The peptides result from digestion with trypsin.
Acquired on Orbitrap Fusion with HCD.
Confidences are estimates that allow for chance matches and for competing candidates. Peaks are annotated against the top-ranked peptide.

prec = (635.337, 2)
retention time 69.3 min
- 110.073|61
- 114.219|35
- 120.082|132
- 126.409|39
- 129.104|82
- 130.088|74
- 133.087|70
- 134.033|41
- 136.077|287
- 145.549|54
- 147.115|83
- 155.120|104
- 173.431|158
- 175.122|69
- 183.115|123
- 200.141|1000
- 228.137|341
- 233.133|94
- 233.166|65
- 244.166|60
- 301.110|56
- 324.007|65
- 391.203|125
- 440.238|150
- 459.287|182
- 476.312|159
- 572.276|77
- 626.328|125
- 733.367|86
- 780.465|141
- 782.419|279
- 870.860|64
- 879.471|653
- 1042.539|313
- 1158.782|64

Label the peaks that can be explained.
147.115 [y1], 572.276 [y4], 782.419 [y6], 879.471 [y7], 440.238 [y7++], 1042.539 [y8], 228.137 [b2], 391.203 [b3], 129.104 [y1-H2O], 130.088 [y1-NH3], 200.141 [a2], 626.328 [p-H2O++], 733.367 [PPLYFD internal], 120.082 [Imm-F], 136.077 [Imm-Y]

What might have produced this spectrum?
NIYPPLYFDK [99%]

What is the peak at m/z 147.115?
The peak at m/z 147.115 belongs to y1, i.e. the last residue (K), charge 1+.